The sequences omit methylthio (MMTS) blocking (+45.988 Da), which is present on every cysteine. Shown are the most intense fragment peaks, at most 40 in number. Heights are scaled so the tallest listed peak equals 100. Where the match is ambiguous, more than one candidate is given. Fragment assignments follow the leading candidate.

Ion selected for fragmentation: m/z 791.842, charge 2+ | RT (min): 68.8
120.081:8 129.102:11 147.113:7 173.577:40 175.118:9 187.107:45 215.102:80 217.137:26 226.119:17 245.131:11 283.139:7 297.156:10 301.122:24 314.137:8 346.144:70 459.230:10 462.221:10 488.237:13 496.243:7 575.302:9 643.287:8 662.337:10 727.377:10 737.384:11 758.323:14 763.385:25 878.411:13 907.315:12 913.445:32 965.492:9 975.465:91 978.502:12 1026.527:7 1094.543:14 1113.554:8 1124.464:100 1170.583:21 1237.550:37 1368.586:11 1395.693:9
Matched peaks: y10 (1124.464); y9 (975.465); b2 (215.102); b3 (346.144); a2 (187.107); y11 (1237.550); internal MI-CO (217.137); y7 (763.385); y8 (878.411); y9++ (488.237); internal MI (245.131); y1-H2O (129.102); y12 (1368.586); b4 (459.230); y6 (662.337); y4 (462.221); y5 (575.302); internal PDT (314.137); y1 (147.113)
Best match: DVMICPDTSLEDAK, almost certain, 99%
Modified residues: only the fixed ones; Formula: C64H107N15O25S3; Intensity explained: 67%; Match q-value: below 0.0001; Neutral mass: 1581.669 Da

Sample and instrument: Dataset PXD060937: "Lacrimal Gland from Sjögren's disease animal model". Sample from Mus musculus. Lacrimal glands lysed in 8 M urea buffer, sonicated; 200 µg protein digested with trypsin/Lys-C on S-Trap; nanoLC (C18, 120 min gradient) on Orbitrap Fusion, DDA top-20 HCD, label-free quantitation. Experimental condition: material: lacrimal gland; strain: BALB/c; health: healthy control; time: 38 weeks of age; extract: urea lysate, S-Trap tryptic digest. Enzyme: trypsin. Data were collected with HCD fragmentation on Orbitrap Fusion ETD.